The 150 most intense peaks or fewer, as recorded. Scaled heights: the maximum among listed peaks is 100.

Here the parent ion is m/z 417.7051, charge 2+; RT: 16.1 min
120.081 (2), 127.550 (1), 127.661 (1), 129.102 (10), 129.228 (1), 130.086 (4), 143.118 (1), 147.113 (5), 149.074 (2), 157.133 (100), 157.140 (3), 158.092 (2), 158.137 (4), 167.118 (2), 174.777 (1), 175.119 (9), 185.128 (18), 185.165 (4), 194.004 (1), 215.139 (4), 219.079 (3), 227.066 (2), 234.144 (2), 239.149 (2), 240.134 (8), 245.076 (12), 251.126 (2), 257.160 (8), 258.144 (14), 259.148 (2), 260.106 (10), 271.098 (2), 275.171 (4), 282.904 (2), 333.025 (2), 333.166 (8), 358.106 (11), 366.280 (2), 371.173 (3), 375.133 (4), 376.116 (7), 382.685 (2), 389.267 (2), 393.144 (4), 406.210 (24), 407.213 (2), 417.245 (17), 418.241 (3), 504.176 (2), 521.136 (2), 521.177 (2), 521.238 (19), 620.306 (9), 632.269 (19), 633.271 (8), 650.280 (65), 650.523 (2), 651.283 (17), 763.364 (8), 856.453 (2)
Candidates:
* ALEDMQK | very strong, 99%
Elemental formula: C34H59N9O13S | Explained intensity: 77% | Neutral mass: 833.396 Da
Marked peaks:
m/z 147.113: y(1)
m/z 275.171: y(2)
m/z 406.210: y(3)
m/z 521.238: y(4)
m/z 650.280: y(5)
m/z 763.364: y(6)
m/z 185.128: b(2)
m/z 129.102: y(1)-18
m/z 130.086: y(1)-17
m/z 257.160: y(2)-18
m/z 258.144: y(2)-17
m/z 632.269: y(5)-18
m/z 167.118: b(2)-18
m/z 157.133: a(2)
m/z 227.066: internal ED-18
m/z 245.076: internal ED
m/z 260.106: internal MQ
m/z 358.106: internal EDM-18
m/z 375.133: internal DMQ
m/z 376.116: internal EDM
m/z 504.176: internal EDMQ
m/z 158.137: a(2) isotope
m/z 259.148: y(2)-17 isotope
m/z 407.213: y(3) isotope
m/z 633.271: y(5)-18 isotope
m/z 651.283: y(5) isotope

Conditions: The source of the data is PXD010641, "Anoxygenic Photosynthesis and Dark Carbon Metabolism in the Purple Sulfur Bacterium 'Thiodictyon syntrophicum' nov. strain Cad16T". The sample under study is from Candidatus Thiodictyon syntrophicum str. Cad16. Cell pellets lysed in sodium deoxycholate, sonicated, digested with iST kit; nanoLC C18 column, Q Exactive DDA, label-free quantification with MaxQuant. Sample details: strain: Cad16T; genome: GCA_002813775.1; material: cells from in situ dialysis bag culture; medium: autotrophic Pfennig's medium II; setting: Lake Cadagno chemocline, in situ. Digestion was done with trypsin. The fragmentation method was HCD, and the measurements were made on Q Exactive.